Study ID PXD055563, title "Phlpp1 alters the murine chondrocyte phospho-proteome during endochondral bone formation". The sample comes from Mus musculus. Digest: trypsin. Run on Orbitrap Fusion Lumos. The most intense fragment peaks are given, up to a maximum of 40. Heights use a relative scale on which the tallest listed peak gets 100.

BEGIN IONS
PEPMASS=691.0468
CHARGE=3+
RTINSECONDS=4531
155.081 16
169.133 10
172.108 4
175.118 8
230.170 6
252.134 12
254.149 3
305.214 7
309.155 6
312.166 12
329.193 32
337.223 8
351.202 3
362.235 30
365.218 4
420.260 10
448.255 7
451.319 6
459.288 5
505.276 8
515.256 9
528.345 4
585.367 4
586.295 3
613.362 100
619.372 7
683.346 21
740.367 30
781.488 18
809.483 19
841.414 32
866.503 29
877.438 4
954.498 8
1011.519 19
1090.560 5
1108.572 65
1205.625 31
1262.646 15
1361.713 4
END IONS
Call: [+304.2071]-GPPGPVGPPGLTGPAGEPGR, probability 99%
PTMs: a TMTpro tag on the N-terminus; Precursor error: +0.1 ppm; Intensity explained: 91%; Source protein: Collagen alpha-1(II) chain (Col2a1, P28481); Stretches of unproven order: P3-G4, G16-E17, P18-G19
Labelled peaks: 175.118 [y1+]; 329.193 [y3+]; 515.256 [y5+]; 586.295 [y6+]; 683.346 [y7+]; 740.367 [y8+]; 841.414 [y9+]; 954.498 [y10+]; 1011.519 [y11+]; 1108.572 [y12+]; 1205.625 [y13+]; 1262.646 [y14+]; 1361.713 [y15+]; 362.235 [b1+]; 459.288 [b2+]; 613.362 [b4+]; 809.483 [b6+]; 866.503 [b7+]; 312.166 [y3-NH3+]; 1090.560 [y12-H2O+]; 528.345 [a3+]; 585.367 [a4+]; 781.488 [a6+]; 155.081 [internal PG]; 252.134 [internal PPG]; 254.149 [internal GPV]; 309.155 [internal GPPG]; 351.202 [internal PGPV]; 365.218 [internal PPGL]; 448.255 [internal PPGPV]; 505.276 [internal PPGPVG]; 305.214 [whole tag]